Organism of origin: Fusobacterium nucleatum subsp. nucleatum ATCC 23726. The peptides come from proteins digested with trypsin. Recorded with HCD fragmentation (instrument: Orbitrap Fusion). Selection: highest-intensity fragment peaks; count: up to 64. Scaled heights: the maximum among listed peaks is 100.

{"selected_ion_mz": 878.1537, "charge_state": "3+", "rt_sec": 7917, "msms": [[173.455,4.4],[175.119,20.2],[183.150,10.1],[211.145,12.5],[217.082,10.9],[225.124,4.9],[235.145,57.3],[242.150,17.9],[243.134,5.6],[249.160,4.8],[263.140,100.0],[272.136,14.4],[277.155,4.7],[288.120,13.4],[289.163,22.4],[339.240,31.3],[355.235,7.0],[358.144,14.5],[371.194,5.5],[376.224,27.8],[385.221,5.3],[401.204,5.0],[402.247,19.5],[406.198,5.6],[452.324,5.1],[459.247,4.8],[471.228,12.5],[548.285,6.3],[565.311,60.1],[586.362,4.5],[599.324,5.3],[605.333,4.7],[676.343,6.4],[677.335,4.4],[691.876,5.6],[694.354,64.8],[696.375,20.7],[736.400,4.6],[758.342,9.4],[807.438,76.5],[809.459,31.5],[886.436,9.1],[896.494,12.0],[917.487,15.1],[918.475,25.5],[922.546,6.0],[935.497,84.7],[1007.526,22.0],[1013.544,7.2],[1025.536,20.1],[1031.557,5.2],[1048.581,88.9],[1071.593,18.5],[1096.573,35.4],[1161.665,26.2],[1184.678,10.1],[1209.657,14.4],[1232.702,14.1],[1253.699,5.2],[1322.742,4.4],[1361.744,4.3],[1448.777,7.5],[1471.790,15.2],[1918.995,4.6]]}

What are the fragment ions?
175.119 y1
289.163 y2
402.247 y3
565.311 y4
694.354 y5
807.438 y6
935.497 y7
1048.581 y8
1161.665 y9
1232.702 y10
1361.744 y11
1448.777 y12
1918.995 y16
263.140 b2
376.224 b3
586.362 b5
1071.593 b9
1184.678 b10
1471.790 b13
736.400 b13++
272.136 y2-NH3
385.221 y3-NH3
548.285 y4-NH3
676.343 y5-H2O
917.487 y7-H2O
918.475 y7-NH3
459.247 y7-H2O++
1031.557 y8-NH3
1253.699 b11-H2O
691.876 b12-H2O++
235.145 a2
183.150 internal LP-CO
211.145 internal LP
217.082 internal SE
225.124 internal EI-H2O
242.150 internal LQ
243.134 internal EI
249.160 internal YL-CO
277.155 internal YL
288.120 internal SEA
339.240 internal PLK
355.235 internal ILQ
358.144 internal PME
371.194 internal QLE
401.204 internal ISEA
406.198 internal LEY
452.324 internal LPLK
471.228 internal PMEI
696.375 internal PLKPME

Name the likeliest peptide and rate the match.
VYLPLKPMEISEAILQLEYLNR - 0.99

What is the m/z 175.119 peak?
The ion at m/z 175.119 is y1, corresponding to the last residue (R), charge 1+.